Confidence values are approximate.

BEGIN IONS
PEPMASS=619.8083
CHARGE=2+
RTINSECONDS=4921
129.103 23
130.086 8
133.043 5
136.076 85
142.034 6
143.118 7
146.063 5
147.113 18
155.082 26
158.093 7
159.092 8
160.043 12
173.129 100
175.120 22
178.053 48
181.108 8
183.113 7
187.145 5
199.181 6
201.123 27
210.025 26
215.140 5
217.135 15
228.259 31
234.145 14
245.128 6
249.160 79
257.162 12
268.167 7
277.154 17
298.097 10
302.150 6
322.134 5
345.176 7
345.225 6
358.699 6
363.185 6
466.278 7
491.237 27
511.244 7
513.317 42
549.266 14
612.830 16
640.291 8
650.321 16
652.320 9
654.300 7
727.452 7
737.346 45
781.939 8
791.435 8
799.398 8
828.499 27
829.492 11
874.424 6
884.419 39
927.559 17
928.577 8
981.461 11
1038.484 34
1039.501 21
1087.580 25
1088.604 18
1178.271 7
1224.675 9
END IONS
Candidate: SLGPFSTWESK [secure]
Precursor mass error: +3.3 ppm
Explained intensity: 37%
Backbone bonds with an ion: 9 of 10
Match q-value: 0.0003
Observed mass: 1237.602 Da
Residues whose order the peaks leave open: S1-L2
Marked peaks: y1 = 147.113, y2 = 234.145, y3 = 363.185, y4 = 549.266, y5 = 650.321, y6 = 737.346, y7 = 884.419, y8 = 981.461, y8(2+) = 491.237, y9 = 1038.484, b2 = 201.123, y1-18 = 129.103, y1-17 = 130.086, y3-18 = 345.176, y9-17(2+) = 511.244, b2-18 = 183.113, a2 = 173.129, internal LGP = 268.167, internal GPF = 302.150, Imm-W = 159.092

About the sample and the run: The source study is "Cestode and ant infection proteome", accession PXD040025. Taxon: Temnothorax nylanderi. Haemolymph in ammonium bicarbonate, reduced (DTT), alkylated (iodoacetamide), LysC/trypsin digested, C18 StageTip; nanoLC 50 cm C18, 90 min gradient, Orbitrap Exploris 480 Top20 DDA with HCD. The proteins were cleaved with trypsin. Precursors were fragmented using HCD.